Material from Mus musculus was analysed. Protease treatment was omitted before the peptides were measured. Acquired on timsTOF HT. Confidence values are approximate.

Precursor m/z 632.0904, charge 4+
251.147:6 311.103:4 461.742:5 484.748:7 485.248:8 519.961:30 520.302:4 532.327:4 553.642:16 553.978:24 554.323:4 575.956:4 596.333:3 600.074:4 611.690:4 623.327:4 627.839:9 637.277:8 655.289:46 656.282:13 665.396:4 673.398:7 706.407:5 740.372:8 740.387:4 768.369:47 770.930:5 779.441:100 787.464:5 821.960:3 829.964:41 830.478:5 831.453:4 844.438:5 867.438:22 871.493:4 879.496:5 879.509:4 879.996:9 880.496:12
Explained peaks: y11++ = 673.398, y13++ = 779.441, y13+++ = 519.961, y14++ = 829.964, y14+++ = 553.642, y15++ = 879.496, b2 = 251.147, b6 = 655.289, b7 = 768.369, b8 = 867.438, b9++ = 484.748, y13-NH3++ = 770.930, b6-H2O = 637.277, a7 = 740.372, prec-NH3++++ = 627.839, b9++ isotope = 485.248, y14+++ isotope = 553.978, y15++ isotope = 879.996, y15++ 2nd isotope = 880.496
Putative IDs: {"IHGMSELVTPDSSREKKRTLLQ": "highly likely"}
Mods: none | Formula: C107H185N33O35S | Theoretical neutral mass: 2524.3432 Da | Error: -4.2 ppm | Matched intensity: 81% | Cleavages seen: 6 of 21 | Organism: Mus musculus | Neutral mass: 2524.332 Da | Order taken from the database: I1-H2, G3-E6, P10-D11, S12-Q22